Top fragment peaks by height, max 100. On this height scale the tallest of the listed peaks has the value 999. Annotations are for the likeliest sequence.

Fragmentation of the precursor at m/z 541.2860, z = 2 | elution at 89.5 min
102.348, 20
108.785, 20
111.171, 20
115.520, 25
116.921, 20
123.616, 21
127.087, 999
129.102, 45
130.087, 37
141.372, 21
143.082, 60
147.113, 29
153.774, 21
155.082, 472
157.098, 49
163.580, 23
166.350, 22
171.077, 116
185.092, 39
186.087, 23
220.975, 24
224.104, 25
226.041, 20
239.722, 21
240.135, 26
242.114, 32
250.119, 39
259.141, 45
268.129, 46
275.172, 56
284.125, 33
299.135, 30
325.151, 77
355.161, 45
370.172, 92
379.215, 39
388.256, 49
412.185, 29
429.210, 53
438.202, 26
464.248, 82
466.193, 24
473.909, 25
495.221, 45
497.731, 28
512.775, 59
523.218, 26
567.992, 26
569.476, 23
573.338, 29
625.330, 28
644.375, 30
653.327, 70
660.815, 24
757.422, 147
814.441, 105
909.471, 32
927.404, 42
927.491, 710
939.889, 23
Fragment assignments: 147.113 is y1+; 275.172 is y3+; 388.256 is y4+; 573.338 is y6+; 644.375 is y7+; 757.422 is y8+; 379.215 is y8++; 814.441 is y9+; 927.491 is y10+; 464.248 is y10++; 512.775 is y11++; 155.082 is b2+; 268.129 is b3+; 325.151 is b4+; 438.202 is b5+; 129.102 is y1-H2O+; 130.087 is y1-NH3+; 250.119 is b3-H2O+; 127.087 is a2+; 240.135 is a3+; 143.082 is int(P[+15.9949]G-CO); 157.098 is int(P[+15.9949]A-CO); 171.077 is int(P[+15.9949]G); 185.092 is int(P[+15.9949]A); 186.087 is int(GQ); 242.114 is int(GP[+15.9949]A); 284.125 is int(P[+15.9949]GP[+15.9949]); 299.135 is int(GP[+15.9949]AG); 355.161 is int(P[+15.9949]GP[+15.9949]A); 370.172 is int(P[+15.9949]AGQ); 412.185 is int(P[+15.9949]GP[+15.9949]AG)
Sequence: GPP[+15.9949]GP[+15.9949]AGQIGAK - 90%
Elemental formula: C46H76N14O16
Mass error: +1.0 ppm
Explained intensity: 82%
Backbone bonds with an ion: 9 of 11
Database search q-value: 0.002
Organism: Brugia malayi
Observed mass: 1080.557 Da

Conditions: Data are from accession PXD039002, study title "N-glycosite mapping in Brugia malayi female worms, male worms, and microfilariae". organism=Brugia malayi. Digest: trypsin. Acquisition was done on Q Exactive.